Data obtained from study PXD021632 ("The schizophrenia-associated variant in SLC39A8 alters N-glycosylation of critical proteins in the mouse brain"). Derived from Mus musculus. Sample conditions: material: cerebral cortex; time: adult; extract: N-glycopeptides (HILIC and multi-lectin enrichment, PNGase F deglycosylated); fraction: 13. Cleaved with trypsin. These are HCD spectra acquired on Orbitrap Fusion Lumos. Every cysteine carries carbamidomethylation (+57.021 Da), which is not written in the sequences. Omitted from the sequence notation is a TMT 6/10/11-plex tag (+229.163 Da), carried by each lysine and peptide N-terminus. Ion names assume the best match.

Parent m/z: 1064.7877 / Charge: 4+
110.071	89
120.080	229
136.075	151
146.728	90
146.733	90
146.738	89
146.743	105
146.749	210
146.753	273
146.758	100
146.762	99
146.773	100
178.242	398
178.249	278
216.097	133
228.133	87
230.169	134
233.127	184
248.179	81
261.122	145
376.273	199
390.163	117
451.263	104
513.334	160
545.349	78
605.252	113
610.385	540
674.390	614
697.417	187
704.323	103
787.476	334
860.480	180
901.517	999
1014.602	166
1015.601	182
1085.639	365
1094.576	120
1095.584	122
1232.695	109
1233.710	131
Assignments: H immonium 110.071; F immonium 120.080; Y immonium 136.075; internal SQ 216.097; internal IN 228.133; intact tag 230.169; internal PY-CO 233.127; internal PY 261.122; y1+ 376.273; internal PYE 390.163; y2+ 513.334; b3+ 545.349; internal PYESQ 605.252; y3+ 610.385; b4+ 674.390; y4+ 697.417; internal PYESQV 704.323; b5+ 787.476; y5+ 860.480; b6+ 901.517; b7+ 1014.602; b7+ isotope 1015.601; b8+ 1085.639; y7+ 1094.576; y7+ isotope 1095.584; b9+ 1232.695; b9+ isotope 1233.710
Possible sequences:
- TLTEINIAFLPYESQVYSLDSADSFQSFYSPHK (confidence 90%)
Modifications: only the fixed ones | Error: -4.5 ppm | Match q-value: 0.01 | Source protein: Syntaxin-binding protein 1 (Stxbp1, O08599) | Protein's organism: Mus musculus | Measured neutral mass: 4255.122 Da